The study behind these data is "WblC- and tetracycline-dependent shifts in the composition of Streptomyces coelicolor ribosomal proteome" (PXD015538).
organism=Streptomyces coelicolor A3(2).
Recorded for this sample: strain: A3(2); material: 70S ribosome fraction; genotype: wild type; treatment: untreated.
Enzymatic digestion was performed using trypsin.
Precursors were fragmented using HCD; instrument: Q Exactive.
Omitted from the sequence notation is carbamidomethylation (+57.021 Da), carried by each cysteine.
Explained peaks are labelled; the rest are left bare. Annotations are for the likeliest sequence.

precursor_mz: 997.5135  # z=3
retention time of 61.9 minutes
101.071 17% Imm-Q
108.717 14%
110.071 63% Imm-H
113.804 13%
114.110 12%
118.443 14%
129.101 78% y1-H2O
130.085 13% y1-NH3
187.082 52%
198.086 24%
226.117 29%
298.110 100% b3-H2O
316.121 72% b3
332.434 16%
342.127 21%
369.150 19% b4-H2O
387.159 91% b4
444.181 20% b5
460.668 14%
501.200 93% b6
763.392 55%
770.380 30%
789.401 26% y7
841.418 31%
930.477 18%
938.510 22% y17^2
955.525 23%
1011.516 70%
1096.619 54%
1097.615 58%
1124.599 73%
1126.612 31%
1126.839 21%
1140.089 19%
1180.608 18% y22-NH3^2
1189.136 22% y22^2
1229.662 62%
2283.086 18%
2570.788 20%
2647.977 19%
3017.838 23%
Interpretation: (+43.01)-GSQAGGIVTTEAPIHVSNVQLVVEKDGNK
Estimated probability: 40%